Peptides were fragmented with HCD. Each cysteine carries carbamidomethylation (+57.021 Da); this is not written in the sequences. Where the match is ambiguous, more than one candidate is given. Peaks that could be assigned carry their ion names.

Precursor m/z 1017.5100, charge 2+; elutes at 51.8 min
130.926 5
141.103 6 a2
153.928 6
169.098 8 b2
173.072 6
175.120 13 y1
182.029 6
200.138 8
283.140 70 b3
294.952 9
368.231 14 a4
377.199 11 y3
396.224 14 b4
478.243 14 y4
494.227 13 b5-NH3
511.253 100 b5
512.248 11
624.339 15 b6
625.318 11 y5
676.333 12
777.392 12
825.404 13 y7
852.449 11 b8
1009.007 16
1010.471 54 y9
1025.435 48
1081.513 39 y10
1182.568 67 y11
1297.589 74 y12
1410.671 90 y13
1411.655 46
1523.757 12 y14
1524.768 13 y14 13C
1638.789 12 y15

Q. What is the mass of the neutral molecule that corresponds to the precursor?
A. In daltons, 2033.005, from (m/z − 1.00728) × 2.

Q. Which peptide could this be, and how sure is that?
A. PANLDILDTAGQAEFTAMR
Conf.: 90%
Could also be: -

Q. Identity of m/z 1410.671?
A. m/z 1410.671 is labelled y13, which refers to the last 13 residues (LDTAGQAEFTAMR), charge 1+.

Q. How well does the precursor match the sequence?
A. Computed m/z 1017.5017, giving +8.2 ppm error.

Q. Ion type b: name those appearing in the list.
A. b2, b3, b4, b5, b6 and b8.